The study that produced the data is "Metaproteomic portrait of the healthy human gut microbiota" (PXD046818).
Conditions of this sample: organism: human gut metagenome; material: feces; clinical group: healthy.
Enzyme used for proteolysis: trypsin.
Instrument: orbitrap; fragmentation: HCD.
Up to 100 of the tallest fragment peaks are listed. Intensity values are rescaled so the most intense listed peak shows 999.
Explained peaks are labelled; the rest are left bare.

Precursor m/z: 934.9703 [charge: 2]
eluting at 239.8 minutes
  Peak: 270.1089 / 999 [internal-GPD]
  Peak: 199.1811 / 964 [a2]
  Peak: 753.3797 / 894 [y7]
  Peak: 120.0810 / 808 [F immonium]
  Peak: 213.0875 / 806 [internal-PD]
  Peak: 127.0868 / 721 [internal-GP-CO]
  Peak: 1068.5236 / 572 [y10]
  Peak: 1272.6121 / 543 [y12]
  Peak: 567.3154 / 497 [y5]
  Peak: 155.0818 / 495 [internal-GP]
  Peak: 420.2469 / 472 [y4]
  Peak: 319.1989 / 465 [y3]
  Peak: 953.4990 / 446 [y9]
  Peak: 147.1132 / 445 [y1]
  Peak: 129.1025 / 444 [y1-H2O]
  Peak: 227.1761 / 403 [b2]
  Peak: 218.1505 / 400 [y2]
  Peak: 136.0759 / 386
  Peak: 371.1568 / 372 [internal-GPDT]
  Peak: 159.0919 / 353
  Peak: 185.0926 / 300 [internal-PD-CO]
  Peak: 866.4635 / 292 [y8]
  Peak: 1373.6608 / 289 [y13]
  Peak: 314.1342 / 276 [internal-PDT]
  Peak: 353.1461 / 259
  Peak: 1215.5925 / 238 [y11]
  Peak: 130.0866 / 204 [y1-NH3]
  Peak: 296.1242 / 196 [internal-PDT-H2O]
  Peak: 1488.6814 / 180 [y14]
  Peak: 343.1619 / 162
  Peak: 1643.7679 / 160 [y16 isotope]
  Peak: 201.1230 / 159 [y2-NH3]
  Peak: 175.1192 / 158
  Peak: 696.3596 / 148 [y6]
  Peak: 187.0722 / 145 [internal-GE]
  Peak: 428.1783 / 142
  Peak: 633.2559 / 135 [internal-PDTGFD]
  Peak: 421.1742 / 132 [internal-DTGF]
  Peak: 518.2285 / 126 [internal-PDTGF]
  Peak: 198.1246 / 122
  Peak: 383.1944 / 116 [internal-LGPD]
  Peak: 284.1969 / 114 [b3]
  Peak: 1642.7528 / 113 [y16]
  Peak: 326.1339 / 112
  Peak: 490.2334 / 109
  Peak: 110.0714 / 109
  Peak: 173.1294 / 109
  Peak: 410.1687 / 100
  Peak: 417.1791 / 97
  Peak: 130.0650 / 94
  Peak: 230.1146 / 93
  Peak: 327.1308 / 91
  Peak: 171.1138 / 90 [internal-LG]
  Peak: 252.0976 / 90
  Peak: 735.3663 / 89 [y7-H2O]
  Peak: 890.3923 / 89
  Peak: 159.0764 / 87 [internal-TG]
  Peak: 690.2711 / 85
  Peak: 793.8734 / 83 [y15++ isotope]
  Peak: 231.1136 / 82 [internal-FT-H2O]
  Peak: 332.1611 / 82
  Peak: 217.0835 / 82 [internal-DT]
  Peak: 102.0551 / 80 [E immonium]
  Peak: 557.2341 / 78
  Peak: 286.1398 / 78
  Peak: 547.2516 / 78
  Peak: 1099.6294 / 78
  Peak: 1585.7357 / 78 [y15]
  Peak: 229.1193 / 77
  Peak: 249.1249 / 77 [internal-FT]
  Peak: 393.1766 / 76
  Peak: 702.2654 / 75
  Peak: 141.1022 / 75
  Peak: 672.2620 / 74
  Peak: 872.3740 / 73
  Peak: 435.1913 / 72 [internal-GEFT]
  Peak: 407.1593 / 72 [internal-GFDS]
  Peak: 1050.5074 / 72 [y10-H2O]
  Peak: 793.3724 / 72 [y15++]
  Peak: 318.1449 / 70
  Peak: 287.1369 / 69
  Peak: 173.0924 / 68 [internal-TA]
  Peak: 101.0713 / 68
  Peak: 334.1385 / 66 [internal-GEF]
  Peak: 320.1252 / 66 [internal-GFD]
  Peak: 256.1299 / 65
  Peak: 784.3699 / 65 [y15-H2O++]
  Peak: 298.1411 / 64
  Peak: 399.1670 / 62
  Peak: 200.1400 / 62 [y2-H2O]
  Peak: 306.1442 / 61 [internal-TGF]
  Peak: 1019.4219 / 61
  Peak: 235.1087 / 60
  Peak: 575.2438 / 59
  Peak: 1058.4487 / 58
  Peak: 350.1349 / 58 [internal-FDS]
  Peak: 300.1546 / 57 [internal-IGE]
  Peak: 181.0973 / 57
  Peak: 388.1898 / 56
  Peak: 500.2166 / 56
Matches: {"LLGPDTGFDSIGEFTTAK": "99%"}
Mods: none
Formula: C84H129N19O29
Calculated mass: 1867.9204 Da
Error: +3.0 ppm
Bond coverage: 16 of 17
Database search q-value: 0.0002
Precursor neutral mass: 1867.926 Da
Order not shown by the fragments: none